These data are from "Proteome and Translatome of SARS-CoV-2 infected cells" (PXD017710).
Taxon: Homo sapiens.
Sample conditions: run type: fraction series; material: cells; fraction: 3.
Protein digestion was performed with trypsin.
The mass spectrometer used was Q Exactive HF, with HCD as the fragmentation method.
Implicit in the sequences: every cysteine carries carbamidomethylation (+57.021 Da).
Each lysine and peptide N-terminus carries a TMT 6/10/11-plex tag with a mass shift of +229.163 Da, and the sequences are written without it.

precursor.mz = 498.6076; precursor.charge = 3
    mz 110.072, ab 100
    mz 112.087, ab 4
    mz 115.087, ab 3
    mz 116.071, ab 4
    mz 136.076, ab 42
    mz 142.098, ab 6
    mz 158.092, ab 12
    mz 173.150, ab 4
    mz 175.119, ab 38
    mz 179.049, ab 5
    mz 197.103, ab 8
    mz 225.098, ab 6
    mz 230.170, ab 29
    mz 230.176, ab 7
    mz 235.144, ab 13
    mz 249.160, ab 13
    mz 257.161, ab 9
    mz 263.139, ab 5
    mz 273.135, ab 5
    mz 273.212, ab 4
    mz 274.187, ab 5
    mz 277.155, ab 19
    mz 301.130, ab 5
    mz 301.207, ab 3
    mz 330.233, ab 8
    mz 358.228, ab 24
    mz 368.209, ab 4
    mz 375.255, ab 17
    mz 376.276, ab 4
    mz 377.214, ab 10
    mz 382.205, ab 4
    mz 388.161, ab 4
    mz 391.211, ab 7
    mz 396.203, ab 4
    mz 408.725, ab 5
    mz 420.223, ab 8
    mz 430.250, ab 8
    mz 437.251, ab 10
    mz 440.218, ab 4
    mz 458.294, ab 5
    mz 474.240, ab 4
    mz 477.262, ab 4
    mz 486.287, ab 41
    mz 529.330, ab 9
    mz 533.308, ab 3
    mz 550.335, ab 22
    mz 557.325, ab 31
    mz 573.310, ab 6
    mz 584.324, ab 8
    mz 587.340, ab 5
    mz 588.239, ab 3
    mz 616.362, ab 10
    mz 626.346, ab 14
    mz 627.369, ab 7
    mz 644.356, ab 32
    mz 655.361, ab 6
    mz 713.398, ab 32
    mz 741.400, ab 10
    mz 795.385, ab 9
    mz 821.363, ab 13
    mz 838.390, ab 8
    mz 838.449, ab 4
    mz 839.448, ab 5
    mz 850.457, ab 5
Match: QQASHYLYVR
Confidence in the match: very high
Modified residues: only the fixed ones
Molecular formula: C65[13C]4H105N18[15N]O18
Calculated mass: 1492.7990 Da
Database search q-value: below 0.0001
Protein match: Ribosomal RNA-processing protein 7 homolog A (RRP7A, Q9Y3A4)
Organism: Homo sapiens
Observed mass: 1492.801 Da
Residues whose order the peaks leave open: none
Marked peaks:
    mz 110.072, ab 100, label immonium H
    mz 112.087, ab 4, label immonium R-NH3
    mz 115.087, ab 3, label ?
    mz 116.071, ab 4, label ?
    mz 136.076, ab 42, label immonium Y
    mz 142.098, ab 6, label ?
    mz 158.092, ab 12, label y1-NH3
    mz 173.150, ab 4, label ?
    mz 175.119, ab 38, label y1
    mz 179.049, ab 5, label ?
    mz 197.103, ab 8, label int. SH-CO
    mz 225.098, ab 6, label int. SH
    mz 230.170, ab 29, label tag ion
    mz 230.176, ab 7, label ?
    mz 235.144, ab 13, label int. YV-CO
    mz 249.160, ab 13, label int. YL-CO
    mz 257.161, ab 9, label y2-NH3
    mz 263.139, ab 5, label int. YV
    mz 273.135, ab 5, label int. HY-CO
    mz 273.212, ab 4, label ?
    mz 274.187, ab 5, label y2
    mz 277.155, ab 19, label int. YL
    mz 301.130, ab 5, label int. HY
    mz 301.207, ab 3, label ?
    mz 330.233, ab 8, label a1
    mz 358.228, ab 24, label b1
    mz 368.209, ab 4, label ?
    mz 375.255, ab 17, label ?
    mz 376.276, ab 4, label ?
    mz 377.214, ab 10, label ?
    mz 382.205, ab 4, label b5-H2O++
    mz 388.161, ab 4, label int. SHY
    mz 391.211, ab 7, label b5++
    mz 396.203, ab 4, label ?
    mz 408.725, ab 5, label ?
    mz 420.223, ab 8, label y3-NH3
    mz 430.250, ab 8, label ?
    mz 437.251, ab 10, label y3
    mz 440.218, ab 4, label int. YLY
    mz 458.294, ab 5, label a2
    mz 474.240, ab 4, label ?
    mz 477.262, ab 4, label ?
    mz 486.287, ab 41, label b2
    mz 529.330, ab 9, label a3
    mz 533.308, ab 3, label y4-NH3
    mz 550.335, ab 22, label y4
    mz 557.325, ab 31, label b3
    mz 573.310, ab 6, label ?
    mz 584.324, ab 8, label ?
    mz 587.340, ab 5, label ?
    mz 588.239, ab 3, label ?
    mz 616.362, ab 10, label a4
    mz 626.346, ab 14, label b4-H2O
    mz 627.369, ab 7, label ?
    mz 644.356, ab 32, label b4
    mz 655.361, ab 6, label ?
    mz 713.398, ab 32, label y5
    mz 741.400, ab 10, label ?
    mz 795.385, ab 9, label ?
    mz 821.363, ab 13, label ?
    mz 838.390, ab 8, label ?
    mz 838.449, ab 4, label ?
    mz 839.448, ab 5, label ?
    mz 850.457, ab 5, label y6